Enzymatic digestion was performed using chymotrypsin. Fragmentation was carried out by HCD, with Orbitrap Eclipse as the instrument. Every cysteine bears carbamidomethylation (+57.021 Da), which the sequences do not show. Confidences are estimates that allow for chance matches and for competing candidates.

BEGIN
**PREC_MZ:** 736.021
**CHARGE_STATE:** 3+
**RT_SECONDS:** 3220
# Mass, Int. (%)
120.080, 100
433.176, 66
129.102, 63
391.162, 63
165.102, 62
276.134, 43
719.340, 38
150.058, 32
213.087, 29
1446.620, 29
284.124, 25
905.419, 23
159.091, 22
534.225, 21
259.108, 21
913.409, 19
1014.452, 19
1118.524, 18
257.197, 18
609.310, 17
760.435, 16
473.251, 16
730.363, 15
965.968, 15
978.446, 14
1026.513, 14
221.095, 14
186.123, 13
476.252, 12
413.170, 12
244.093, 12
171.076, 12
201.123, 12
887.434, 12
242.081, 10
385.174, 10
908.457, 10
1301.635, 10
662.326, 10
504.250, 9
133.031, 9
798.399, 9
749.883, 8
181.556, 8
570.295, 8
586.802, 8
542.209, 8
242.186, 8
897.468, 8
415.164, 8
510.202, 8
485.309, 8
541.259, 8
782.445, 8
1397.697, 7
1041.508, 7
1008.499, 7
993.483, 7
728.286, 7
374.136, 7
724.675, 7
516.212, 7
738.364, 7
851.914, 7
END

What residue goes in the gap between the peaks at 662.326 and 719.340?
Subtraction gives 57.014, which matches the residue mass of glycine (G) (57.021).

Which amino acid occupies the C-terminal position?
Methionine, i.e. M.

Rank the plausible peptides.
FQDIKKPAEDEWGKTPDAM
Match confidence: 99%

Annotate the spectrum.
immonium F 120.080, y4 433.176, b3 391.162, b2 276.134, y7 719.340, y1 150.058, internal PD 213.087, y13 1446.620, internal PDA 284.124, y8 905.419, immonium W 159.091, y5 534.225, b2-NH3 259.108, internal KK 257.197, b6 760.435, internal WGKT 473.251, y17++ 965.968, y2 221.095, internal GK 186.123, a4 476.252, internal PAED 413.170, internal QD 244.093, b15++ 887.434, internal TPDA 385.174, y16++ 908.457, b11 1301.635, y6 662.326, b4 504.250, b10++ 586.802, internal PAEDE 542.209, internal IK 242.186, y4-H2O 415.164, internal DIKK 485.309, b17++ 993.483, internal PAEDEW 728.286, b3-NH3 374.136, y5-H2O 516.212, y15++ 851.914

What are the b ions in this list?
b2, b3, b4, b6, b10, b11, b15 and b17.